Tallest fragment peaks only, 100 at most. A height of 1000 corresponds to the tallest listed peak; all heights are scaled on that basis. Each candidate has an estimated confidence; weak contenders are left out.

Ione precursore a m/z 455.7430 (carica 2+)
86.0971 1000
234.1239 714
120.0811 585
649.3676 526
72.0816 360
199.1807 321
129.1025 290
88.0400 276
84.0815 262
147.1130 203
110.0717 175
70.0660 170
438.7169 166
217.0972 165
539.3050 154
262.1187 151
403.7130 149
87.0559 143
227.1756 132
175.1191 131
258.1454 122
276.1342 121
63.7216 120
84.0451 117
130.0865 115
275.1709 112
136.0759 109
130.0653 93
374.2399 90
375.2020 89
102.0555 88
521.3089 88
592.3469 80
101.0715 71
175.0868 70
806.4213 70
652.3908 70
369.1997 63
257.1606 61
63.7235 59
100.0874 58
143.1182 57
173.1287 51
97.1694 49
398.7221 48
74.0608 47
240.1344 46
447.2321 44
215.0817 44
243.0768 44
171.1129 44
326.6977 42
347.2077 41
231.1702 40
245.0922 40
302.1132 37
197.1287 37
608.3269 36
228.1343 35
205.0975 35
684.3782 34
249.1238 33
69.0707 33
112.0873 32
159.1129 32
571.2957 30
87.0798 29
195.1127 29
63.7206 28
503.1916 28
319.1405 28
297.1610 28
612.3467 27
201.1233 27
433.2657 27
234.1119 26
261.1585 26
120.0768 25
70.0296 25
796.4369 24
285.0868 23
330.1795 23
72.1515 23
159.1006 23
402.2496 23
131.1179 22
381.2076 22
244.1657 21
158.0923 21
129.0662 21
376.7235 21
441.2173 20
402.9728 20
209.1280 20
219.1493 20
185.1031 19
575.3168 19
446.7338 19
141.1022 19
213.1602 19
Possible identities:
  NFGAFVQK: high, 99%
Modified residues: none
Chemical formula: C43H63N11O11
Calculated mass: 909.4709 Da
Backbone bonds with an ion: 7 of 7
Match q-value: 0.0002
Peak assignments: {"72.0816": "immonium V", "84.0451": "immonium Q-NH3", "84.0815": "immonium K-NH3", "87.0559": "a1", "101.0715": "immonium Q", "120.0811": "immonium F", "129.1025": "y1-H2O", "130.0865": "y1-NH3", "147.1130": "y1", "234.1239": "a2", "245.0922": "b2-NH3", "257.1606": "y2-H2O", "258.1454": "y2-NH3", "261.1585": "y4^2+", "262.1187": "b2", "275.1709": "y2", "276.1342": "internal-FGA", "302.1132": "b3-NH3", "319.1405": "b3", "374.2399": "y3", "375.2020": "internal-FVQ", "398.7221": "y7^2+", "446.7338": "precursor-H2O^2+", "447.2321": "precursor-NH3^2+", "521.3089": "y4", "575.3168": "y5-NH3", "592.3469": "y5", "649.3676": "y6", "796.4369": "y7"}

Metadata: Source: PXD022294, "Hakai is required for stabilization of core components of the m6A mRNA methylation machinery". The material is from Drosophila melanogaster. Sample details: strain: S2R+; material: cells; genotype: control knockdown (lacZ dsRNA). Protein digestion was performed with trypsin. Mass spectrometer Q Exactive Plus, fragmentation HCD.